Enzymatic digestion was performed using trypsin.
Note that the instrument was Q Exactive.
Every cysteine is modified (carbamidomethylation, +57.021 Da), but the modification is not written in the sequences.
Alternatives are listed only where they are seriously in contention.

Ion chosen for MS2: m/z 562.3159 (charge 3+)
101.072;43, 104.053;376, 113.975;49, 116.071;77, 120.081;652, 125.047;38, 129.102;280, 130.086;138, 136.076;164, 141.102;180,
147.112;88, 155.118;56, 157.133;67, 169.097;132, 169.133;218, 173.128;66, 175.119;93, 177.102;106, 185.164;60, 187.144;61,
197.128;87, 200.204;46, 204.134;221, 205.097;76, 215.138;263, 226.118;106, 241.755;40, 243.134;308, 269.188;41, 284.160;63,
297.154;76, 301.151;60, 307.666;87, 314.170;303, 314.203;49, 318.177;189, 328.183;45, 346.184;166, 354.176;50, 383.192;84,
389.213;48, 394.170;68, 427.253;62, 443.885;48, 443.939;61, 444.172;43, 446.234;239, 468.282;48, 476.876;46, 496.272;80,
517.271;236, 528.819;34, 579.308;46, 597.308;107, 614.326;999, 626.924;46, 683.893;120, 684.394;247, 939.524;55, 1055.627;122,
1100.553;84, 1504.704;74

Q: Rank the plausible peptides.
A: {"LEALSITIVMPAGANGK": 0.99}

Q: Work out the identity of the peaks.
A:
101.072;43 ?, 104.053;376 imm. M, 113.975;49 ?, 116.071;77 ?, 120.081;652 ?, 125.047;38 ?, 129.102;280 y1-H2O, 130.086;138 y1-NH3, 136.076;164 ?, 141.102;180 internal PA-CO,
147.112;88 y1, 155.118;56 ?, 157.133;67 ?, 169.097;132 internal PA, 169.133;218 ?, 173.128;66 ?, 175.119;93 ?, 177.102;106 ?, 185.164;60 ?, 187.144;61 ?,
197.128;87 ?, 200.204;46 ?, 204.134;221 y2, 205.097;76 ?, 215.138;263 a2, 226.118;106 internal PAG, 241.755;40 ?, 243.134;308 b2, 269.188;41 ?, 284.160;63 ?,
297.154;76 internal PAGA, 301.151;60 y3-NH3, 307.666;87 y7^2, 314.170;303 b3, 314.203;49 ?, 318.177;189 y3, 328.183;45 ?, 346.184;166 ?, 354.176;50 ?, 383.192;84 ?,
389.213;48 y4, 394.170;68 ?, 427.253;62 b4, 443.885;48 ?, 443.939;61 ?, 444.172;43 ?, 446.234;239 y5, 468.282;48 ?, 476.876;46 ?, 496.272;80 b5-H2O,
517.271;236 y6, 528.819;34 ?, 579.308;46 ?, 597.308;107 ?, 614.326;999 y7, 626.924;46 ?, 683.893;120 ?, 684.394;247 ?, 939.524;55 ?, 1055.627;122 ?,
1100.553;84 ?, 1504.704;74 ?